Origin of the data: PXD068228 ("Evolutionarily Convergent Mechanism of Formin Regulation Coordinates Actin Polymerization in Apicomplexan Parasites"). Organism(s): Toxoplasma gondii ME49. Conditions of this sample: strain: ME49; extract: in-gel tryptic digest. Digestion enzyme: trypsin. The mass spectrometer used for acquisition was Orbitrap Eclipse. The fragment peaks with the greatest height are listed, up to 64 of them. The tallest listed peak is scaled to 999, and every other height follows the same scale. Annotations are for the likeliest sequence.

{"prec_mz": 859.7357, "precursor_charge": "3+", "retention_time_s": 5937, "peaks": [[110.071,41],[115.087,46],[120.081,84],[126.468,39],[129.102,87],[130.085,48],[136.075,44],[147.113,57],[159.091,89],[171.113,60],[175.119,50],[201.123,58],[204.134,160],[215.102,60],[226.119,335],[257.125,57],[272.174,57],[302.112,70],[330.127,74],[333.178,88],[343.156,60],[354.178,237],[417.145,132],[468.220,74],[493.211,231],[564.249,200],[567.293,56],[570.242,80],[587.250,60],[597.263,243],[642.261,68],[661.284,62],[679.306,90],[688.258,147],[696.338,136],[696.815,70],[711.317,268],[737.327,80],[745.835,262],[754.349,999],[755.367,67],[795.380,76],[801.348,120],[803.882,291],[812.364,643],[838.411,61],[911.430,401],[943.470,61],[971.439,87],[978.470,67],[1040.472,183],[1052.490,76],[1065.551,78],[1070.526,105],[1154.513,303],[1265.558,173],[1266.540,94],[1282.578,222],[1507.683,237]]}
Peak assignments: y(1) (147.113), y(2) (204.134), y(3) (333.178), y(4) (493.211), y(5) (564.249), y(6) (711.317), y(7) (812.364), y(8) (911.430), y(9) (1040.472), y(10) (1154.513), y(11) (1282.578), y(13) (1507.683), y(13)(2+) (754.349), y(14)(2+) (803.882), b(6) (688.258), b(7) (801.348), b(9) (971.439), b(10) (1070.526), y(1)-H2O (129.102), y(1)-NH3 (130.085), y(11)-NH3 (1265.558), y(12)-H2O(2+) (696.815), y(13)-NH3(2+) (745.835), y(14)-NH3(2+) (795.380), b(10)-H2O (1052.490), internal IG (171.113), internal VT (201.123), internal DV (215.102), internal PQ (226.119), internal QQ (257.125), internal DW (302.112), internal PQQ (354.178), internal DDW (417.145), internal PQQN (468.220), internal PQQNE (597.263), internal PQQNEV (696.338), imm(F) (120.081), imm(W) (159.091)
ID: GDVDDWIGLVPQQNEVTFAC(cam)EGK
Probability correct: 0.99
Modifications: carbamidomethylation on C20 | Theoretical neutral mass: 2576.1853 Da | Mass error: -0.0 ppm | Backbone bonds with an ion: 15 of 22 | Protein: SAG-related sequence SRS29A (SRS29A, S8GAG4) | Protein's organism: Toxoplasma gondii | Measured neutral mass: 2576.185 Da | Stretches of unproven order: G1-W6, G8-L9, P11-Q12